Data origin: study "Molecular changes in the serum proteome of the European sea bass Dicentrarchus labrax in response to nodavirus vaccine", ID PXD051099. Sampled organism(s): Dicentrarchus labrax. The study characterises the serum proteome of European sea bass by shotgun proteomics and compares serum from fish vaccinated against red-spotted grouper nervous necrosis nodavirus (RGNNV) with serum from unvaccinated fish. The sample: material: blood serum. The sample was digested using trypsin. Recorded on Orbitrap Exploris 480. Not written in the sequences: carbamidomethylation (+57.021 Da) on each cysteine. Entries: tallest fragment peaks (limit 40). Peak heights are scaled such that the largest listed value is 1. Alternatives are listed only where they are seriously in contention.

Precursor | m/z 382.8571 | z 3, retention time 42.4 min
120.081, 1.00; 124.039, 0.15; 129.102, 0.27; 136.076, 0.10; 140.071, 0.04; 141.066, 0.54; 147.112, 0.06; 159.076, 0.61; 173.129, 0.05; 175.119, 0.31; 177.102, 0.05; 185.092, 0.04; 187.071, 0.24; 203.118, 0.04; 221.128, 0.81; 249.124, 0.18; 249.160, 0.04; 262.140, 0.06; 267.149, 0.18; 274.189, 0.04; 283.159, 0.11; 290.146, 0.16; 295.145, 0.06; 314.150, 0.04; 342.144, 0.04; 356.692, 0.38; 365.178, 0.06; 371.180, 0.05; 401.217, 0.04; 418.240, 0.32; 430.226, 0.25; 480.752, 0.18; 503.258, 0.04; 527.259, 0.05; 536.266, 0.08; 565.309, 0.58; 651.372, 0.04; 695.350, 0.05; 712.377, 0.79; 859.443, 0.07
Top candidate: GETFFFKDR (99%)
Molecular formula: C54H75N13O15
Precursor error: -0.9 ppm
Protein match: 72 kDa type IV collagenase (mmp2, A0A8C4DHJ8)
Order not shown by the fragments: G1-E2
Fragment assignments: 120.081 -> imm(F) | 221.128 -> internal TF-CO | 712.377 -> y5 | 159.076 -> a2 | 565.309 -> y4 | 356.692 -> y5 2+ | 418.240 -> y3 | 175.119 -> y1 | 430.226 -> y6 2+ | 187.071 -> b2 | 267.149 -> internal FF-CO | 249.124 -> internal TF | 480.752 -> y7 2+ | 290.146 -> y2 | 283.159 -> y4 2+ | 536.266 -> y8-H2O 2+ | 859.443 -> y6 | 295.145 -> internal FF | 695.350 -> y5-NH3 | 401.217 -> y3-NH3